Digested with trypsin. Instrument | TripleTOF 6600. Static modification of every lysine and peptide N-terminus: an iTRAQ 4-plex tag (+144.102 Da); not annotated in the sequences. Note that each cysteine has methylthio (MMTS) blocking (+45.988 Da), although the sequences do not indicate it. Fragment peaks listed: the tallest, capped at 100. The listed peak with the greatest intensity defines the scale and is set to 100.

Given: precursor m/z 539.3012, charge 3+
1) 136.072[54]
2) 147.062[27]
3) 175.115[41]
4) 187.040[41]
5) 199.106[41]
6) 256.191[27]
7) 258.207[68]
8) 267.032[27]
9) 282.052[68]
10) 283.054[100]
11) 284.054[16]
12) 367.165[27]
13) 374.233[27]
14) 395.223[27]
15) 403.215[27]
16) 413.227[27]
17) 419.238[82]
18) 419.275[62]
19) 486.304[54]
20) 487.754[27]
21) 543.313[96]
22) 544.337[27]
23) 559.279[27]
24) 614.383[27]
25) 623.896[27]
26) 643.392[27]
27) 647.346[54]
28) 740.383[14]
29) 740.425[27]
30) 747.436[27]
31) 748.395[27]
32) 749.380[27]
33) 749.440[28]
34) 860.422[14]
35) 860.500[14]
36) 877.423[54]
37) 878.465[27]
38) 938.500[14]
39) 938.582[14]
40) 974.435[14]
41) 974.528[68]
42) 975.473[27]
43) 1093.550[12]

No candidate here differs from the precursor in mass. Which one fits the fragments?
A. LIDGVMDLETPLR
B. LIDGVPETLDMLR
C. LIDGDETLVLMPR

B. The b and y ion matches total 5 for A, 9 for B and 4 for C.

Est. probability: 0.99
Peaks accounted for:
* 543.313 = b4
* 419.238 = y3
* 974.528 = y8
* 877.423 = y7
* 486.304 = b3
* 647.346 = y5
* 175.115 = y1
* 487.754 = y8^2
* 748.395 = y6
* 860.422 = y7-NH3